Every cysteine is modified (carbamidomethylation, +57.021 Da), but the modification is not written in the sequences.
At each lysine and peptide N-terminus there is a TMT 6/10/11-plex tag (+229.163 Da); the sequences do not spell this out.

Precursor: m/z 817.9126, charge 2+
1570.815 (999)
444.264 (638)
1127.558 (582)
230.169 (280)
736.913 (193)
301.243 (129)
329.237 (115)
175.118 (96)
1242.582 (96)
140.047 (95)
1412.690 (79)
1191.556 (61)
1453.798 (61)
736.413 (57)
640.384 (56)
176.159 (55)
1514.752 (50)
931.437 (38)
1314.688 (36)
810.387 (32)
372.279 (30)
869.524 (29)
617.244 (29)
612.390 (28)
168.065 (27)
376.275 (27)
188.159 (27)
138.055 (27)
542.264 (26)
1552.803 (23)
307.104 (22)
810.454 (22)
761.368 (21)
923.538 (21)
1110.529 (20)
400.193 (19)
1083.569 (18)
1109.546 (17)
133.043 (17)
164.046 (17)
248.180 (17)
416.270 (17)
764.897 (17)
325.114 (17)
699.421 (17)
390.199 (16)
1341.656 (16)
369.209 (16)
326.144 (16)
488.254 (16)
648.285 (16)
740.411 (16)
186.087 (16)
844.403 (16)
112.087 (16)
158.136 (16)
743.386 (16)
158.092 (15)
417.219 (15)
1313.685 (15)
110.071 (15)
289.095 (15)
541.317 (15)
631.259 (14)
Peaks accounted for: y1 = 175.118 | y4 = 417.219 | y5 = 488.254 | y6 = 648.285 | y7 = 761.368 | y11 = 1191.556 | b1 = 329.237 | b2 = 444.264 | b3 = 541.317 | b4 = 640.384 | y1-NH3 = 158.092 | y4-NH3 = 400.193 | y6-NH3 = 631.259 | y8-CH4SO = 844.403 | y9-CH4SO = 931.437 | y11-CH4SO = 1127.558 | y12-CH4SO = 1242.582 | b6-CH4SO = 810.454 | b7-CH4SO = 923.538 | b8-CH4SO = 1083.569 | a1 = 301.243 | a2 = 416.270 | a4 = 612.390 | int. AGG = 186.087 | int. CAG = 289.095 | imm R-NH3 = 112.087 | imm C(cam) = 133.043 | tag ion = 230.169
Candidates:
* VDPVSM(ox)ICAGGQR: 0.99
PTMs: oxidation on M6
Elemental formula: C64[13C]4H116N19[15N]O22S2
Theoretical neutral mass: 1633.8119 Da
Intensity explained: 52%
Bonds covered: 9 of 12
From protein: Peptidase S1 domain-containing protein (NEMVEDRAFT_v1g26281, A7S377)
Location: 146-158
Organism: Nematostella vectensis
Residues whose order the peaks leave open: S5-M6, G10-Q12

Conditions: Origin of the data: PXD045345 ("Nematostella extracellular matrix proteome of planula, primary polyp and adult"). The sample under study is from Nematostella vectensis. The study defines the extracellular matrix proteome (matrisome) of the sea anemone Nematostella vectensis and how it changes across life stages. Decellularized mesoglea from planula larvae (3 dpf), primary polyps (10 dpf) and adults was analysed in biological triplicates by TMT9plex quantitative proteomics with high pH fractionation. Peptides were generated by digestion with trypsin. The instrument in this experiment was Q Exactive.